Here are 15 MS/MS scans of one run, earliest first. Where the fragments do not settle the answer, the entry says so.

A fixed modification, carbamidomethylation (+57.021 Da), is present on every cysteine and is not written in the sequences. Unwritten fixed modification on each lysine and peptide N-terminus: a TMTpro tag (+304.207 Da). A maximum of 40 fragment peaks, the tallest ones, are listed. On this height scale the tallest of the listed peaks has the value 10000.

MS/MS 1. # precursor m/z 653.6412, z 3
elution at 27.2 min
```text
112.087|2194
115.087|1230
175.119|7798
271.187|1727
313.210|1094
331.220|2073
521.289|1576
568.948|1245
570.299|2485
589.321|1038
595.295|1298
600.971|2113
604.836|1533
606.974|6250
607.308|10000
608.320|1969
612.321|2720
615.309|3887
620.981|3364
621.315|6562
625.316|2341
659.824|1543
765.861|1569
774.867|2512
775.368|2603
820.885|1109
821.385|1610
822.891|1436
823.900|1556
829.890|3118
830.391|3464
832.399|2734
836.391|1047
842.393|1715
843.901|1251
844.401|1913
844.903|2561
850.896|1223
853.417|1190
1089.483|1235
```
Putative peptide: SESPCLRDS[+79.9663]PDRR, 99%
Identified fragments:
m/z 175.119: y1
m/z 331.220: y2
m/z 521.289: b2
m/z 608.320: b3
m/z 625.316: b8++
m/z 313.210: y2-H2O
m/z 612.321: y5-H3PO4
m/z 659.824: b9-H3PO4++
m/z 765.861: b11-H3PO4++
m/z 620.981: parent-H3PO4+++
m/z 112.087: imm(R-NH3)
m/z 621.315: parent-H3PO4+++ isotope

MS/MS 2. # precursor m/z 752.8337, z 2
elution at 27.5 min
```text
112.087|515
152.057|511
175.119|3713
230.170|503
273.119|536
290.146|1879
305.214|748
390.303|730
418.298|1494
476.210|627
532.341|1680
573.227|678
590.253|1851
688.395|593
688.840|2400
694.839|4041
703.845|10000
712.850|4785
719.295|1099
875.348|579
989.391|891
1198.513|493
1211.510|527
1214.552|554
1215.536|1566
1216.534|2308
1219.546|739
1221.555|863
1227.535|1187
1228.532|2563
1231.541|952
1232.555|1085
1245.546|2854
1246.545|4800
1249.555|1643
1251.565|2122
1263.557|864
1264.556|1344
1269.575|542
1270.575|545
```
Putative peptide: LNSS[+79.9663]ENGEDR, 70%; alternatively LNS[+79.9663]SENGEDR, 30%
The doubt is over which residue is modified.
Identified fragments (top candidate):
m/z 175.119: y1
m/z 290.146: y2
m/z 476.210: y4
m/z 590.253: y5
m/z 719.295: y6
m/z 418.298: b1
m/z 532.341: b2
m/z 273.119: y2-NH3
m/z 573.227: y5-NH3
m/z 875.348: y8-H3PO4
m/z 989.391: y9-H3PO4
m/z 688.395: b4-H3PO4
m/z 390.303: a1
m/z 703.845: parent-H3PO4++
m/z 112.087: imm(R-NH3)
m/z 305.214: intact tag

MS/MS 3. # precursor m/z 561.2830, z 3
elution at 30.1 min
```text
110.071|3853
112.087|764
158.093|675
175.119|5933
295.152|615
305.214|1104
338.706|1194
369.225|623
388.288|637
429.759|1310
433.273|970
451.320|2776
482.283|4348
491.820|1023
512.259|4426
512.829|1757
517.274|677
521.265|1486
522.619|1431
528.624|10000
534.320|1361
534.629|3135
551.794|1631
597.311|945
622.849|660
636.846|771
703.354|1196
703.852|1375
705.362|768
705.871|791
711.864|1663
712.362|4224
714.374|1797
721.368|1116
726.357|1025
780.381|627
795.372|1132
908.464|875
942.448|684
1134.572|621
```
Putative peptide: QSRLS[+79.9663]EDGLHR, 98%
Identified fragments:
m/z 175.119: y1
m/z 482.283: y4
m/z 597.311: y5
m/z 726.357: y6
m/z 433.273: b1
m/z 338.706: b3++
m/z 158.093: y1-NH3
m/z 295.152: y2-NH3
m/z 795.372: y7-H3PO4
m/z 908.464: y8-H3PO4
m/z 429.759: b5-H3PO4++
m/z 551.794: b7-H3PO4++
m/z 636.846: b9-H3PO4++
m/z 528.624: parent-H3PO4+++
m/z 110.071: imm(H)
m/z 112.087: imm(R-NH3)
m/z 305.214: intact tag

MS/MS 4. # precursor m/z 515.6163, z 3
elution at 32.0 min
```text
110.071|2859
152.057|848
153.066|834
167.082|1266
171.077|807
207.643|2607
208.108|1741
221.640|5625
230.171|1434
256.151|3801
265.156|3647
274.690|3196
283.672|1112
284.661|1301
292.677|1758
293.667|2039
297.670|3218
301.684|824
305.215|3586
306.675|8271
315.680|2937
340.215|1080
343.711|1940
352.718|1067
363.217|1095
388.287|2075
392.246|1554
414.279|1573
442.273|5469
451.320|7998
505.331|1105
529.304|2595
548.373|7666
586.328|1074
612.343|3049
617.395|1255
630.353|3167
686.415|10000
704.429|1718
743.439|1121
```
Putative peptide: HSTLSS[+79.9663]PK, 95%
Identified fragments:
m/z 451.320: y1
m/z 548.373: y2
m/z 274.690: y2++
m/z 442.273: b1
m/z 221.640: b1++
m/z 529.304: b2
m/z 265.156: b2++
m/z 630.353: b3
m/z 315.680: b3++
m/z 743.439: b4
m/z 617.395: y3-H3PO4
m/z 704.429: y4-H3PO4
m/z 352.718: y4-H3PO4++
m/z 256.151: b2-H2O++
m/z 612.343: b3-H2O
m/z 306.675: b3-H2O++
m/z 363.217: b4-H2O++
m/z 414.279: a1
m/z 110.071: imm(H)
m/z 305.215: intact tag

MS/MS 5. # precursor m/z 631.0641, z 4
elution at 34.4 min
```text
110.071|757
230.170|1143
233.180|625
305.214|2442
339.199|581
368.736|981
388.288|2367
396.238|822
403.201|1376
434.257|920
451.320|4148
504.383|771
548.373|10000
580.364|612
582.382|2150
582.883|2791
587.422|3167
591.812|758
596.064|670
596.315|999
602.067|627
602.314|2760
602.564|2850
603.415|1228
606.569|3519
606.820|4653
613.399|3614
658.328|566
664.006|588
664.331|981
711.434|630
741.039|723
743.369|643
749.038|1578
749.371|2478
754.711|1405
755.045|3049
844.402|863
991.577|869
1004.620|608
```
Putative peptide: ESRPS[+79.9663]EEREWDREK, 70%; alternatively ES[+79.9663]RPSEEREWDREK, 20%
The doubt is over which residue is modified.
Identified fragments (top candidate):
m/z 451.320: y1
m/z 580.364: y2
m/z 368.736: y3++
m/z 434.257: b1
m/z 339.199: b3++
m/z 844.402: b11-H3PO4++
m/z 606.569: parent-H3PO4++++
m/z 305.214: intact tag
m/z 606.820: parent-H3PO4++++ isotope

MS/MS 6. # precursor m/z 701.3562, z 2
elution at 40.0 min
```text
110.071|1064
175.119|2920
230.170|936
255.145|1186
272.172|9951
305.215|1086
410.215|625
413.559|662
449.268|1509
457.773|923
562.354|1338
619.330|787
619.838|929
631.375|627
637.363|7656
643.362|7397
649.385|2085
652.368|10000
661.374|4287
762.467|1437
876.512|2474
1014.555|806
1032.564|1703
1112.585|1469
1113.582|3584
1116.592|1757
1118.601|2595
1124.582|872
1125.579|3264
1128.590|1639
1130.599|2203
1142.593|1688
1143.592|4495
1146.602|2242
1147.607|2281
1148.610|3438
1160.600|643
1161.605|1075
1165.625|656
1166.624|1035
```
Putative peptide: GSISLNSS[+79.9663]PR, 95%
Identified fragments:
m/z 175.119: y1
m/z 272.172: y2
m/z 449.268: b2
m/z 562.354: b3
m/z 649.385: b4
m/z 762.467: b5
m/z 876.512: b6
m/z 255.145: y2-NH3
m/z 631.375: b4-H2O
m/z 1032.564: b8-H3PO4
m/z 652.368: parent-H3PO4++
m/z 305.215: intact tag

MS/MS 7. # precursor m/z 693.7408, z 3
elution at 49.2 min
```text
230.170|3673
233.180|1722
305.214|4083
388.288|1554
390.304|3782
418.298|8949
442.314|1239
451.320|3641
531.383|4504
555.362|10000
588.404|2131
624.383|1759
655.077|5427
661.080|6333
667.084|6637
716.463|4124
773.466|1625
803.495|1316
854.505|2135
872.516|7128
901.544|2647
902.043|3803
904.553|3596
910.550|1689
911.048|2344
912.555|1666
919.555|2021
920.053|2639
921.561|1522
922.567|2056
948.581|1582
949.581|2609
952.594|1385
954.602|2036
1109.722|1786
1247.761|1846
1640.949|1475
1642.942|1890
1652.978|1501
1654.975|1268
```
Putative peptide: ILGQSS[+79.9663]PEKK, 98%
Identified fragments:
m/z 451.320: y1
m/z 442.314: y2++
m/z 1109.722: y4
m/z 555.362: y4++
m/z 418.298: b1
m/z 531.383: b2
m/z 588.404: b3
m/z 716.463: b4
m/z 803.495: b5
m/z 872.516: b6-H3PO4
m/z 390.304: a1
m/z 661.080: parent-H3PO4+++
m/z 305.214: intact tag

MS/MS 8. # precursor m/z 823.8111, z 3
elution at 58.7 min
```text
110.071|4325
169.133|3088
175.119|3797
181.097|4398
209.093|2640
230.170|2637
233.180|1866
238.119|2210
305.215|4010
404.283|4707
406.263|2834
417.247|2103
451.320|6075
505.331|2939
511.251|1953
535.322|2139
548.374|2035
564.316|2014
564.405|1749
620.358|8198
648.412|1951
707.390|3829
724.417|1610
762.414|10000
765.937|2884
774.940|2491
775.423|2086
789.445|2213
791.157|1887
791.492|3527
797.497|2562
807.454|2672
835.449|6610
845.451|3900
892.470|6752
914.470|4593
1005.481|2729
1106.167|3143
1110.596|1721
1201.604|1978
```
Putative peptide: VMLT[+79.9663]TAGGTKGTVIK, 45%; alternatively VMLTT[+79.9663]AGGTKGTVIK, 25%; alternatively VMLTTAGGTKGT[+79.9663]VIK, 15%; alternatively VMLTTAGGT[+79.9663]KGTVIK, 5%
The doubt is over which residue is modified.
Identified fragments (top candidate):
m/z 451.320: y1
m/z 564.405: y2
m/z 404.283: b1
m/z 535.322: b2
m/z 648.412: b3
m/z 791.157: parent-H3PO4+++
m/z 305.215: intact tag
m/z 791.492: parent-H3PO4+++ isotope

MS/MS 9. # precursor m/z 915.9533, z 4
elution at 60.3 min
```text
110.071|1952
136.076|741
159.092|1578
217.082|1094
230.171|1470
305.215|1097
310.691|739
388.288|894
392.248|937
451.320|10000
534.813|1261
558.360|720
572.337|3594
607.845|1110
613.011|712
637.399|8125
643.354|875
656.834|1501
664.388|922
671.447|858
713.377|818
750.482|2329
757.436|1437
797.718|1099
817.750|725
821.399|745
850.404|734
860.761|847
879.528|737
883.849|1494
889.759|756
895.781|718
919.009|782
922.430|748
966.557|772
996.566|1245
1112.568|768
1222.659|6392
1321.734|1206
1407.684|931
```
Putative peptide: KSEDSLLRNSDEEES[+79.9663]ASESELWK, 25%; alternatively KSEDSLLRNS[+79.9663]DEEESASESELWK, 20%; alternatively KSEDSLLRNSDEEESAS[+79.9663]ESELWK, 20%; alternatively KSEDS[+79.9663]LLRNSDEEESASESELWK, 20%
The doubt is over which residue is modified.
Identified fragments (top candidate):
m/z 451.320: y1
m/z 637.399: y2
m/z 750.482: y3
m/z 879.528: y4
m/z 966.557: y5
m/z 534.813: b4++
m/z 310.691: y2-NH3++
m/z 919.009: b11-NH3++
m/z 1112.568: b14-NH3++
m/z 217.082: internal SE
m/z 159.092: imm(W)
m/z 305.215: intact tag

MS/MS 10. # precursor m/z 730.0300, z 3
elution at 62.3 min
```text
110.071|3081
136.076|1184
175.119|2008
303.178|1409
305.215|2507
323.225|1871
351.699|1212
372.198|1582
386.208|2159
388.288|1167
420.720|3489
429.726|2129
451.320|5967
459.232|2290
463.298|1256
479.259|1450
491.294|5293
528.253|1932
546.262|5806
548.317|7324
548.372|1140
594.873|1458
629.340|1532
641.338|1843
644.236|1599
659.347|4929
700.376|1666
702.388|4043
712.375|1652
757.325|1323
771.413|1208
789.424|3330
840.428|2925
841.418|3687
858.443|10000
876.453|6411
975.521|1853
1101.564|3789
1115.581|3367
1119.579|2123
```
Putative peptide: WGPGSSVGSLQALSSS[+79.9663]QR, 95%
Identified fragments:
m/z 175.119: y1
m/z 303.178: y2
m/z 644.236: y5
m/z 757.325: y6
m/z 491.294: b1
m/z 548.317: b2
m/z 702.388: b4
m/z 789.424: b5
m/z 876.453: b6
m/z 975.521: b7
m/z 1119.579: b9
m/z 372.198: y3-H3PO4
m/z 459.232: y4-H3PO4
m/z 546.262: y5-H3PO4
m/z 659.347: y6-H3PO4
m/z 429.726: y8-H3PO4++
m/z 1115.581: y11-H3PO4
m/z 771.413: b5-H2O
m/z 858.443: b6-H2O
m/z 1101.564: b9-H2O
m/z 463.298: a1
m/z 305.215: intact tag

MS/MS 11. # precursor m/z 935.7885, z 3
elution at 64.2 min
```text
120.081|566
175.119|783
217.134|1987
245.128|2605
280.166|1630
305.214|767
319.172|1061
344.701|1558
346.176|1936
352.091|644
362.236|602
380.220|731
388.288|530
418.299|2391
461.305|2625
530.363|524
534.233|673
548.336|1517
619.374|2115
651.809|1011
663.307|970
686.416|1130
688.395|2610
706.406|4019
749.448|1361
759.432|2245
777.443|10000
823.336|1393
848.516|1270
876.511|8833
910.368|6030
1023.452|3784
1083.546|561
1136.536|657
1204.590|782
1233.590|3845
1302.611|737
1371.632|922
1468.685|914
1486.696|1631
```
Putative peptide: GVSASAVPFTPSS[+79.9663]PLLSCSQEGSR, 90%
Identified fragments:
m/z 175.119: y1
m/z 319.172: y3
m/z 663.307: y6
m/z 823.336: y7
m/z 910.368: y8
m/z 1023.452: y9
m/z 1136.536: y10
m/z 1233.590: y11
m/z 362.236: b1
m/z 461.305: b2
m/z 548.336: b3
m/z 619.374: b4
m/z 706.406: b5
m/z 777.443: b6
m/z 876.511: b7
m/z 1302.611: y12-H3PO4
m/z 651.809: y12-H3PO4++
m/z 1486.696: y14-H3PO4
m/z 688.395: b5-H2O
m/z 759.432: b6-H2O
m/z 749.448: a6
m/z 848.516: a7
m/z 217.134: internal PF-CO
m/z 245.128: internal PF
m/z 346.176: internal PFT
m/z 352.091: internal PSS[+79.9663]
m/z 120.081: imm(F)
m/z 305.214: intact tag

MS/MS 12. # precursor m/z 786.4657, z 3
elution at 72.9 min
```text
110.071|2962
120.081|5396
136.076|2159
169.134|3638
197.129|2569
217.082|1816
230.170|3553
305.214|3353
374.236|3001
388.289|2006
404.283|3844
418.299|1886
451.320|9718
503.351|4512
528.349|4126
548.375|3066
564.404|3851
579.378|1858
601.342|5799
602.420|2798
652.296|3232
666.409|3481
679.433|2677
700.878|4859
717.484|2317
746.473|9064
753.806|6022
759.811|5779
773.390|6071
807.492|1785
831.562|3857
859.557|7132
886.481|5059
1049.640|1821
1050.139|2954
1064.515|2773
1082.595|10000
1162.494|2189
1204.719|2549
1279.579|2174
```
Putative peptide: LSLVIRS[+79.9663]PSLLQSGAK, 90%
Identified fragments:
m/z 451.320: y1
m/z 579.378: y3
m/z 666.409: y4
m/z 1204.719: y9
m/z 418.299: b1
m/z 717.484: b4
m/z 528.349: b7-H3PO4++
m/z 753.806: parent-H3PO4+++
m/z 305.214: intact tag

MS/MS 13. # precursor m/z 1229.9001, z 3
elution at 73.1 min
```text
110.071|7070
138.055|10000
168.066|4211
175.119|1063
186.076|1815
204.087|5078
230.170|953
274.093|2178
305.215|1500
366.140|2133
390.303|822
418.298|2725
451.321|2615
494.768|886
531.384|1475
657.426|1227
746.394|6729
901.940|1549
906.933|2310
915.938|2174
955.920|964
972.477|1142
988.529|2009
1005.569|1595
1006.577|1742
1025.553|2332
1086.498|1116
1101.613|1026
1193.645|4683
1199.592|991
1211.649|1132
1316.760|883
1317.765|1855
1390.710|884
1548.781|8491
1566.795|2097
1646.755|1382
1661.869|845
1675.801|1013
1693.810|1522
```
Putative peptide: LLGS[+79.9663]SEDLSSDSESHLPEEPAPLS[+79.9663]PQQAFR, 60%; alternatively LLGSS[+79.9663]EDLSSDSESHLPEEPAPLS[+79.9663]PQQAFR, 30%
The doubt is over which residue is modified.
Identified fragments (top candidate):
m/z 175.119: y1
m/z 746.394: y6
m/z 1646.755: y14
m/z 418.298: b1
m/z 531.384: b2
m/z 1086.498: b7
m/z 1199.592: b8
m/z 1025.553: y9-H3PO4
m/z 1193.645: y11-H3PO4
m/z 1548.781: y14-H3PO4
m/z 1661.869: y15-H3PO4
m/z 657.426: b4-H3PO4
m/z 988.529: b7-H3PO4
m/z 1101.613: b8-H3PO4
m/z 1390.710: b11-H3PO4
m/z 1693.810: b14-H3PO4
m/z 915.938: b15-H3PO4++
m/z 955.920: b15-H2O++
m/z 972.477: b16-H3PO4++
m/z 390.303: a1
m/z 110.071: imm(H)
m/z 305.215: intact tag

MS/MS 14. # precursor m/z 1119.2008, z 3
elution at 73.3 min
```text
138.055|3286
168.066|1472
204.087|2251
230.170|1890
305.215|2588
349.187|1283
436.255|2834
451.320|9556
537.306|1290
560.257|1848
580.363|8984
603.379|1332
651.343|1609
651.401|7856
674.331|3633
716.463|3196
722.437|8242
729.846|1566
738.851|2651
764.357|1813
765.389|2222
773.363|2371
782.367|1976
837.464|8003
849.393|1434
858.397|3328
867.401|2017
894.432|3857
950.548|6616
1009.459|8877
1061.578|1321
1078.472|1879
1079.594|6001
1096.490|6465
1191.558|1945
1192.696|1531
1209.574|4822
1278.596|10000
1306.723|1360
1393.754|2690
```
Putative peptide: MTNNEDSLS[+79.9663]PTSSTLSNLELDAAEK, 60%; alternatively MTNNEDSLSPT[+79.9663]SSTLSNLELDAAEK, 20%; alternatively MTNNEDSLSPTS[+79.9663]STLSNLELDAAEK, 10%
The doubt is over which residue is modified.
Identified fragments (top candidate):
m/z 451.320: y1
m/z 580.363: y2
m/z 651.401: y3
m/z 722.437: y4
m/z 837.464: y5
m/z 950.548: y6
m/z 1079.594: y7
m/z 1306.723: y9
m/z 1393.754: y10
m/z 436.255: b1
m/z 537.306: b2
m/z 651.343: b3
m/z 765.389: b4
m/z 894.432: b5
m/z 1009.459: b6
m/z 1096.490: b7
m/z 1209.574: b8
m/z 1061.578: y7-H2O
m/z 1078.472: b7-H2O
m/z 1191.558: b8-H2O
m/z 1278.596: b9-H3PO4
m/z 305.215: intact tag

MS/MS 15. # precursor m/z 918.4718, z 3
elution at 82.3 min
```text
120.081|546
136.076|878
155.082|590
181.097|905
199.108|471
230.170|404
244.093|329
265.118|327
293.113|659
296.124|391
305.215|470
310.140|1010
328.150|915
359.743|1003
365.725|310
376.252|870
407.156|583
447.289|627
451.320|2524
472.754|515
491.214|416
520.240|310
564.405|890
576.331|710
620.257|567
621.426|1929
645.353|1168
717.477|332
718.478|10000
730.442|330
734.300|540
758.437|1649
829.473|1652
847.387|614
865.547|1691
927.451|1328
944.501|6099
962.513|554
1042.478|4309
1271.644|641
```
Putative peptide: AAES[+79.9663]LADPTEYENLFPGLK, 99%
Identified fragments:
m/z 451.320: y1
m/z 564.405: y2
m/z 621.426: y3
m/z 718.478: y4
m/z 359.743: y4++
m/z 865.547: y5
m/z 376.252: b1
m/z 447.289: b2
m/z 576.331: b3
m/z 927.451: b6
m/z 1042.478: b7
m/z 645.353: b4-H3PO4
m/z 758.437: b5-H3PO4
m/z 829.473: b6-H3PO4
m/z 944.501: b7-H3PO4
m/z 1271.644: b10-H3PO4
m/z 155.082: internal PG
m/z 181.097: internal PT-H2O
m/z 199.108: internal PT
m/z 244.093: internal EN
m/z 265.118: internal EY-CO
m/z 293.113: internal EY
m/z 310.140: internal PTE-H2O
m/z 328.150: internal PTE
m/z 407.156: internal YEN
m/z 491.214: internal PTEY
m/z 520.240: internal YENL
m/z 620.257: internal PTEYE
m/z 734.300: internal PTEYEN
m/z 120.081: imm(F)
m/z 136.076: imm(Y)
m/z 305.215: intact tag

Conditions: Sample source (organism): Homo sapiens. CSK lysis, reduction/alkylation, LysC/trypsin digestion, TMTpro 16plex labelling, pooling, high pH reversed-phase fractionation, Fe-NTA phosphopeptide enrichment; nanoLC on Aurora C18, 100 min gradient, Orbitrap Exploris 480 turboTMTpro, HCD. The sample: strain: HEC-50B; material: cells; time: 12 days culture; extract: phosphopeptides (Fe-NTA enrichment); mixed conditions: wild type and MAPK14 knockout, 2D monolayer and 3D spheroid; fraction: 4. Protein digestion was performed with trypsin. Fragment spectra were generated by HCD and measured on Orbitrap Exploris 480.